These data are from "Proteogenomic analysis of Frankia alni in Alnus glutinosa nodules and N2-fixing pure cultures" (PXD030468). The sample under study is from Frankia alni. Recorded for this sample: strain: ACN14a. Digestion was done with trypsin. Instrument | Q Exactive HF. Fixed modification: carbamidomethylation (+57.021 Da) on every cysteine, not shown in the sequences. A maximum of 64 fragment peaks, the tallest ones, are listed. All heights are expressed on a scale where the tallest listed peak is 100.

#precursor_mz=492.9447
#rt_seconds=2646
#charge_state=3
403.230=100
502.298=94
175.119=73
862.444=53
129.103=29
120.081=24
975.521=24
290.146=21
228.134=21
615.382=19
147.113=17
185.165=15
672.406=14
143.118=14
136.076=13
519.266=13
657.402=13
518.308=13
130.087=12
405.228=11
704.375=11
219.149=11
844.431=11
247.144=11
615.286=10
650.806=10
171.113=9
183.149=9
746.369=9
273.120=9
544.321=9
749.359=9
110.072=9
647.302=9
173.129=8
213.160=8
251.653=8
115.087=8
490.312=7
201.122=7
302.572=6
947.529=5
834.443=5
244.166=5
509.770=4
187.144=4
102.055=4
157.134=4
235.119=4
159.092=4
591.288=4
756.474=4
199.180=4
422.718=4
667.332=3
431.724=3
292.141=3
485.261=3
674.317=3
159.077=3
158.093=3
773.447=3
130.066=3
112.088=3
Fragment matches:
* 175.119 = y1
* 290.146 = y2
* 403.230 = y3
* 502.298 = y4
* 251.653 = y4 2+
* 615.382 = y5
* 672.406 = y6
* 773.447 = y7
* 171.113 = b2
* 405.228 = b4
* 518.308 = b5
* 704.375 = b7
* 862.444 = b9
* 431.724 = b9 2+
* 975.521 = b10
* 158.093 = y1-NH3
* 273.120 = y2-NH3
* 844.431 = b9-H2O
* 422.718 = b9-H2O 2+
* 143.118 = a2
* 490.312 = a5
* 834.443 = a9
* 947.529 = a10
* 159.077 = TG internal
* 185.165 = LV-CO internal
* 213.160 = LV internal
* 235.119 = PH internal
* 292.141 = GPH internal
* 110.072 = imm(H)
* 112.088 = imm(R-NH3)
ID: LGPHIADTGLVLDR
Match confidence: 0.99
Modified residues: none | Chemical formula: C65H109N19O20 | Mass error: +1.8 ppm | Share of listed intensity explained: 65% | Cleavages seen: 10 of 13 | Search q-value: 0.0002 | Source protein: Adenylosuccinate synthetase (purA, Q0RBA3)